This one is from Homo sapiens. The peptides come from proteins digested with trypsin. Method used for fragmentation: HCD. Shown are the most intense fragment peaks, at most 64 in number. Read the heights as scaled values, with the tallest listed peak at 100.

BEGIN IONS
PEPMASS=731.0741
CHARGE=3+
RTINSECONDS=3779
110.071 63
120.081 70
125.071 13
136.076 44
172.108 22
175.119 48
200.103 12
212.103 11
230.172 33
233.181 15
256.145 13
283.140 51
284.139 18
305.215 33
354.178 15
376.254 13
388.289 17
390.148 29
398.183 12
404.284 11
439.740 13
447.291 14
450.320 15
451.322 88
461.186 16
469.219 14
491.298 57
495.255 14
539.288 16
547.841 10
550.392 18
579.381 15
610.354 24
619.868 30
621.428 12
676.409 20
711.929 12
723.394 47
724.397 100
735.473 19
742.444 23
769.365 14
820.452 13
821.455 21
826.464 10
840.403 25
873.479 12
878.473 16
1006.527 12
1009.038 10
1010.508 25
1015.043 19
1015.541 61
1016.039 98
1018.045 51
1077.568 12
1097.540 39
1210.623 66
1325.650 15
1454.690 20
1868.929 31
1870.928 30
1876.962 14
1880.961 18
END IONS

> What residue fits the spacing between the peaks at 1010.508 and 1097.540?
Gap of 87.032 observed, consistent with residue mass 87.032 for serine (S).

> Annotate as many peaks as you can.
120.081 immonium F
175.119 y1
305.215 cleaved tag
491.298 b3^2+
547.841 b4^2+
619.868 b6^2+
676.409 b7^2+
711.929 b8^2+
769.365 y6
840.403 y7
1009.038 b13^2+
1010.508 y9
1097.540 y10
1210.623 y11
1325.650 y12
1454.690 y13

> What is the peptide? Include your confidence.
[TMTpro]-K[TMTpro]EDISGIASC[Carbamidomethyl]VFTR [high]

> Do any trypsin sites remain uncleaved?
The missed-cleavage count is 1, with no cut after K1.

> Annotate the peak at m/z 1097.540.
m/z 1097.540 = y10; the last 10 residues (SGIASCVFTR), charge 1+.

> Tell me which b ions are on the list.
b3, b4, b6, b7, b8 and b13.

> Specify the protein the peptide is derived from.
Lethal(2) giant larvae protein homolog 1 (LLGL1, Q15334), residues 906 to 919.